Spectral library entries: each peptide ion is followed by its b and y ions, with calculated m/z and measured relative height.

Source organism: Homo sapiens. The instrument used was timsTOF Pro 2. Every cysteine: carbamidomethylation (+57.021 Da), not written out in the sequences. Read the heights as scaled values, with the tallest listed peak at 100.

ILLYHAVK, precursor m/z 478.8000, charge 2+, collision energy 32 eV
BEGIN PEAKS
454.277,70 (y4)
617.341,100 (y5)
640.382,31 (b5)
711.419,17 (b6)
730.425,81 (y6)
843.509,33 (y7)
END PEAKS

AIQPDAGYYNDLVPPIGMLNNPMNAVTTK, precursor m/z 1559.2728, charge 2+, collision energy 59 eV
BEGIN PEAKS
313.187,100 (b3)
349.208,85 (y3)
410.240,32 (b4)
519.314,43 (y5)
525.267,80 (b5)
596.304,76 (b6)
861.450,26 (y8)
979.452,39 (b9)
1321.606,46 (b12)
1390.682,43 (y13)
1420.674,64 (b13)
1697.871,54 (y16)
END PEAKS

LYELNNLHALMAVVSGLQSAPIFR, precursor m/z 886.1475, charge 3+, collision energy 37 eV
BEGIN PEAKS
406.197,24 (b3)
532.324,60 (y4)
587.833,58 (y11^2)
603.361,29 (y5)
637.367,78 (y12^2)
656.840,53 (b11^2)
690.393,100 (y6)
692.358,72 (b12^2)
741.892,49 (b13^2)
791.427,47 (b14^2)
818.452,38 (y7)
834.943,55 (b15^2)
863.453,57 (b16^2)
931.536,44 (y8)
984.025,42 (b18^2)
988.557,37 (y9)
997.510,34 (b8)
1075.589,46 (y10)
1174.658,27 (y11)
1181.631,14 (b10)
1273.726,16 (y12)
1383.709,26 (b12)
END PEAKS

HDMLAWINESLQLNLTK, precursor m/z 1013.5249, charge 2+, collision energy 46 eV
BEGIN PEAKS
253.093,45 (b2)
361.245,45 (y3)
384.134,32 (b3)
497.218,30 (b4)
568.255,100 (b5)
716.430,19 (y6)
754.334,65 (b6)
867.418,25 (b7)
1045.589,12 (y9)
1159.632,23 (y10)
1197.536,31 (b10)
1438.678,5 (b12)
1458.795,29 (y12)
1529.832,22 (y13)
1665.805,21 (b14)
END PEAKS

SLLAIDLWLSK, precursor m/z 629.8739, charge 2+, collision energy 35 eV
BEGIN PEAKS
385.245,100 (b4)
533.308,63 (y4)
646.392,74 (y5)
761.419,80 (y6)
874.503,53 (y7)
945.540,61 (y8)
1058.625,28 (y9)
END PEAKS

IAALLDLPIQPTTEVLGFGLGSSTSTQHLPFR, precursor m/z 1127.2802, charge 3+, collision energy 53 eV
BEGIN PEAKS
256.166,32 (b3)
369.250,66 (b4)
419.240,85 (y3)
482.334,59 (b5)
532.324,32 (y4)
597.361,100 (b6)
669.383,17 (y5)
710.445,7 (b7)
797.442,35 (y6)
807.497,15 (b8)
985.521,30 (y8)
1017.026,62 (y19^2)
1048.640,28 (b10)
1166.600,63 (y22^2)
1173.601,54 (y10)
1317.655,36 (y12)
1335.698,99 (y25^2)
1392.240,49 (y26^2)
1449.753,43 (y27^2)
1487.760,24 (y14)
1634.828,21 (y15)
END PEAKS

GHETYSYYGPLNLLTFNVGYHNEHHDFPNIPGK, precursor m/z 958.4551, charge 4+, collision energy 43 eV
BEGIN PEAKS
213.093,7 (b4^2)
301.187,100 (y3)
529.714,74 (b9^2)
578.241,93 (b10^2)
581.294,41 (y10^2)
588.241,85 (b5)
625.367,54 (y6)
675.273,43 (b6)
691.804,97 (b12^2)
748.346,60 (b13^2)
771.366,82 (y13^2)
838.337,75 (b7)
855.412,64 (b15^2)
881.408,49 (y15^2)
887.462,33 (y8)
930.942,55 (y16^2)
985.968,48 (b17^2)
987.964,87 (y17^2)
1001.400,83 (b8)
1024.521,19 (y9)
1058.421,54 (b9)
1061.498,62 (y18^2)
1112.022,65 (y19^2)
1168.564,46 (y20^2)
1225.106,64 (y21^2)
1268.558,36 (b11)
1382.601,41 (b12)
END PEAKS

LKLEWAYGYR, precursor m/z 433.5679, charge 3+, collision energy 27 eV
BEGIN PEAKS
338.182,34 (y2)
355.270,45 (b3)
371.218,43 (b6^2)
395.204,36 (y3)
484.313,100 (b4)
558.267,48 (y4)
593.306,33 (y9^2)
629.304,34 (y5)
670.392,50 (b5)
741.429,27 (b6)
944.426,19 (y7)
END PEAKS

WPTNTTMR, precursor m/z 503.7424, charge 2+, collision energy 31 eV
BEGIN PEAKS
306.159,16 (y2)
385.187,12 (b3)
407.207,12 (y3)
508.255,11 (y4)
622.298,38 (y5)
723.345,43 (y6)
820.398,100 (y7)
832.366,13 (b7)
END PEAKS